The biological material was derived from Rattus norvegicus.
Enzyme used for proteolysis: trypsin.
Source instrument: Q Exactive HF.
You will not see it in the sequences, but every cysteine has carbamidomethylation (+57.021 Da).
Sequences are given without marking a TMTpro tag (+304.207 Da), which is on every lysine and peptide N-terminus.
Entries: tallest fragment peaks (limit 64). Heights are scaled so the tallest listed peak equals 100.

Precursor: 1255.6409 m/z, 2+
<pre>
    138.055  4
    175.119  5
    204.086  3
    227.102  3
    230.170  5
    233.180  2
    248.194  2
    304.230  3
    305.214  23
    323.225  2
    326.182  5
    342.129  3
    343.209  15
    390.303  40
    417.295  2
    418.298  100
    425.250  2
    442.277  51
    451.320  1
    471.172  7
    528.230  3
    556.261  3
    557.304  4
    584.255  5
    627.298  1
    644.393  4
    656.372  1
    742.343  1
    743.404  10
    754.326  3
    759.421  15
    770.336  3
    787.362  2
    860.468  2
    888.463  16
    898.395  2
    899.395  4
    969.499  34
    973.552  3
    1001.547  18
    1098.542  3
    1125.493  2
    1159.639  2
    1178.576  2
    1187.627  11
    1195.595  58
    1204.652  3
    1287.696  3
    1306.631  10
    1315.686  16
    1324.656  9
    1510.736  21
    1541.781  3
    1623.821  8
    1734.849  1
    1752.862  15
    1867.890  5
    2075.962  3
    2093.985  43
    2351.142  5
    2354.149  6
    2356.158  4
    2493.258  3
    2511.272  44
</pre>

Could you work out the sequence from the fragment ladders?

The neutral mass is 2509.267 Da for the 2+ precursor at m/z 1255.6409.

We read the y series from the C-terminus, starting from water plus a proton (19.018):
y1 175.119: +156.101 = R
y3 343.209: +168.090 = a gap that may be A + P (this step gives no order)
y4 442.277: +99.068 = V
y5 557.304: +115.027 = D
y6 656.372: +99.068 = V
y7 743.404: +87.032 = S
y9 969.499: +226.095 = a gap that may be E + P (this step gives no order)
y10 1098.542: +129.043 = E
y11 1195.595: +97.053 = P
What remains between the final y ion and the whole peptide (MH+)? 1314.68 = an unread stretch

b series, read from the N-terminus, beginning at a proton (1.007):
b1 418.298: +417.291 = L/I with the terminal +304.21
b3 644.393: +226.095 = a gap that may be E + P (this step gives no order)
b4 759.421: +115.028 = D
b5 888.463: +129.042 = E
b6 1001.547: +113.084 = L/I
b7 1187.627: +186.080 = W
b8 1315.686: +128.059 = Q
b10 1541.781: +226.095 = a gap that may be E + P (this step gives no order)

Sequence with mass gaps: L<gap 226.095>DELWQPE<gap 226.095>SVDV<gap 168.090>R. Mass does not tell L from I, so L stands for either.

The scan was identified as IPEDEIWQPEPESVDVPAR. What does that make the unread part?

PE accounts for the 226.095 gap (calc. 226.095).
PE accounts for the 226.095 gap (calc. 226.095).
PA accounts for the 168.090 gap (calc. 168.090).
The whole peptide comes to 2509.266 Da, against 2509.267 measured.

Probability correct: 99%
Interpreted peaks: 175.119 -> y1, 227.102 -> int. PE, 305.214 -> tag ion, 326.182 -> y3-NH3, 342.129 -> int. PED, 343.209 -> y3, 390.303 -> a1, 418.298 -> b1, 425.250 -> y4-NH3, 442.277 -> y4, 471.172 -> int. PEDE, 528.230 -> int. PESVD, 557.304 -> y5, 584.255 -> int. PEDEI, 627.298 -> int. PESVDV, 644.393 -> b3, 656.372 -> y6, 743.404 -> y7, 759.421 -> b4, 770.336 -> int. PEDEIW, 860.468 -> a5, 888.463 -> b5, 969.499 -> y9, 973.552 -> a6, 1001.547 -> b6, 1098.542 -> y10, 1159.639 -> a7, 1178.576 -> y11-NH3, 1187.627 -> b7, 1195.595 -> y11, 1287.696 -> a8, 1306.631 -> y12-NH3, 1315.686 -> b8, 1541.781 -> b10, 2075.962 -> y18-NH3